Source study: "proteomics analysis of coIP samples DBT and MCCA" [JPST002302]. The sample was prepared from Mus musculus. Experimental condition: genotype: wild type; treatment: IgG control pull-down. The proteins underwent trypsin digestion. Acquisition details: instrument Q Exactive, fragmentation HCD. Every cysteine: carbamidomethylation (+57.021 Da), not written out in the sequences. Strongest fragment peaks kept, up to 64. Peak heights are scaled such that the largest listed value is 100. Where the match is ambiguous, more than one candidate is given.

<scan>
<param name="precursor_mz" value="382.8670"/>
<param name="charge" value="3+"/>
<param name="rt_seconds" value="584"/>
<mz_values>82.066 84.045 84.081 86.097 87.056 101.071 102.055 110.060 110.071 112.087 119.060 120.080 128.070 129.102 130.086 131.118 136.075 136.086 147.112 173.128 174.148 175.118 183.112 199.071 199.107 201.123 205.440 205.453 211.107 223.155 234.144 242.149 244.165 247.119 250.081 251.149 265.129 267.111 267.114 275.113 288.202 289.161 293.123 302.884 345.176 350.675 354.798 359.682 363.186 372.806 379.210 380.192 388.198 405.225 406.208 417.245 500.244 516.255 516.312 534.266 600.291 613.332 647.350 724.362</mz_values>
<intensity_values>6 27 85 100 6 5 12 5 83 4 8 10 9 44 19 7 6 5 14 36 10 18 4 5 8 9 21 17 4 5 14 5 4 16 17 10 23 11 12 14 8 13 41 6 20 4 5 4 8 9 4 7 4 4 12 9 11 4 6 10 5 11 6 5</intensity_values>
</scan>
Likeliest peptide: (+26.02)-EHIQLHESK 0.70; something unlisted 0.30
Peak assignments: Imm-L/I at 86.097; Imm-K-NH3 at 84.081; Imm-H at 110.071; y1-H2O at 129.102; b2 at 293.123; Imm-E-H2O at 84.045; a2 at 265.129; y3-H2O at 345.176; y1-NH3 at 130.086; y2 at 234.144; b2-H2O at 275.113; y1 at 147.112; Imm-E at 102.055; b3 at 406.208; y4 at 500.244; y5 at 613.332; internal HI at 251.149; b4 at 534.266; a1 at 128.070; y3 at 363.186; internal LHE at 380.192; b5 at 647.350; internal IQ at 242.149; internal HI-CO at 223.155; y6-NH3 at 724.362; Imm-Q at 101.071; internal HIQ at 379.210; b4-H2O at 516.255; b3-H2O at 388.198